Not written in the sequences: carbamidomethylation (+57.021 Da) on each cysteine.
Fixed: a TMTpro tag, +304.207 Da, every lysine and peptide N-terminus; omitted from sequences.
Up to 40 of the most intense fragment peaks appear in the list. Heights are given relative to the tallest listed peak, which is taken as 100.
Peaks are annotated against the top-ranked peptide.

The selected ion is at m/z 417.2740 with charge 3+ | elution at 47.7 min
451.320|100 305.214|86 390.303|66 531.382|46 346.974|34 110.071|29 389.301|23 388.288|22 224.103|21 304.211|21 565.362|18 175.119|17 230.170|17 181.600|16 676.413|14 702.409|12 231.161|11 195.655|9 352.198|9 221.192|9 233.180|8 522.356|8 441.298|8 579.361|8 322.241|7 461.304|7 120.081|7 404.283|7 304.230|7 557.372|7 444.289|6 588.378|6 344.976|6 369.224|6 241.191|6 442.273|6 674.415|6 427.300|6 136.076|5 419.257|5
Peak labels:
- y1 +R, 175.119
- y3 +PP, 369.224
- y5 +PL, 579.361
- y6 +P, 676.413
- b1(2+) +R, 231.161
- b5(2+), 441.298
- y3-NH3, 352.198
- b2-NH3, 557.372
- cleaved tag, 305.214
Putative peptide: RLPPLPPR
ID confidence: fairly confident, 90%
Molecular formula: C52[13C]7H101N15[15N]2O12
Monoisotopic mass: 1248.7991 Da
Precursor error: +0.8 ppm
Explained intensity: 23%
Backbone bonds with an ion: 5 of 7
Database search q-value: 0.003
Precursor neutral mass: 1248.800 Da

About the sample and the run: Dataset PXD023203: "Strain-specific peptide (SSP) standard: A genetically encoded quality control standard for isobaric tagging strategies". The sample comes from Mus musculus. Experimental condition: material: liver; mixed channels: liver from 8 mouse strains (129S1/SvImJ, A/J, C57BL/6J, CAST/EiJ, NOD/ShiLtJ, NZO/HlLtJ, PWK/PhJ, WSB/EiJ). Protein digestion was performed with trypsin. Fragment spectra were generated by HCD and measured on Orbitrap Eclipse.